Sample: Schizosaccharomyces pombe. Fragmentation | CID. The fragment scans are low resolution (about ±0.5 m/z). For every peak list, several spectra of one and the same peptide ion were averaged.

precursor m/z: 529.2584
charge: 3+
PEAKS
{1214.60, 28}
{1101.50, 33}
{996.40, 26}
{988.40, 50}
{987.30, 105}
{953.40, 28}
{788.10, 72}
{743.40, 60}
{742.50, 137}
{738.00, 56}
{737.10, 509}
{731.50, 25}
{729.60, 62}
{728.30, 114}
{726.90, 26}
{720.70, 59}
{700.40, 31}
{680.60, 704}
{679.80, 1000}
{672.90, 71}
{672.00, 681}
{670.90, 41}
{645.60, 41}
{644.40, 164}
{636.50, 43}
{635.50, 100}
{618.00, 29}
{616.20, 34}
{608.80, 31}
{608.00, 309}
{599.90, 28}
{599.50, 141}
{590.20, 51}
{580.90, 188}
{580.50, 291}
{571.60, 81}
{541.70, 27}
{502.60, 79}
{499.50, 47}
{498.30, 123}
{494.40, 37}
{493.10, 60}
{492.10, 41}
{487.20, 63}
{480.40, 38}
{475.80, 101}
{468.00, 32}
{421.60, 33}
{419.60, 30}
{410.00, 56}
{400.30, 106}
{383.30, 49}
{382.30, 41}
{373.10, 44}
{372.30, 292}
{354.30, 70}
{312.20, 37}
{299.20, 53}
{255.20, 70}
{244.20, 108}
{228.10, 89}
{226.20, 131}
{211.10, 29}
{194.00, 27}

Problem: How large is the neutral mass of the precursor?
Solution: The value is 1584.753 Da, the product of (m/z − 1.00728) and 3.

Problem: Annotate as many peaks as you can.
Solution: 372.30 (y3) | 487.20 (y4) | 244.20 (y4(2+)) | 616.20 (y5) | 731.50 (y6) | 996.40 (y8) | 580.50 (y9(2+)) | 644.40 (y10(2+)) | 679.80 (y11(2+)) | 737.10 (y12(2+)) | 228.10 (b2) | 299.20 (b3) | 590.20 (b5) | 1214.60 (b10) | 608.00 (b10(2+)) | 354.30 (y3-H2O) | 635.50 (y10-H2O(2+)) | 211.10 (b2-NH3) | 571.60 (y9-H2O(2+) or y9-NH3(2+)) | 728.30 (y12-NH3(2+) or y12-H2O(2+)) | 373.10 (y3 13C)

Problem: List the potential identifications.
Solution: LNAQYHQDEDPKK
ID confidence: 99%
Competing matches: none in contention

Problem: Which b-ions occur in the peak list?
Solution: b2, b3, b5 and b10.

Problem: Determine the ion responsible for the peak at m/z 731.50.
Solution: At m/z 731.50: y6, corresponding to the last 6 residues (DEDPKK), charge 1+.

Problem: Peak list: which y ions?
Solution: y3, y4, y5, y6, y8, y9, y10, y11 and y12.

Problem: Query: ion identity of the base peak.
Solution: Peak m/z 679.80 -> y11(2+): the last 11 residues (AQYHQDEDPKK), charge 2+.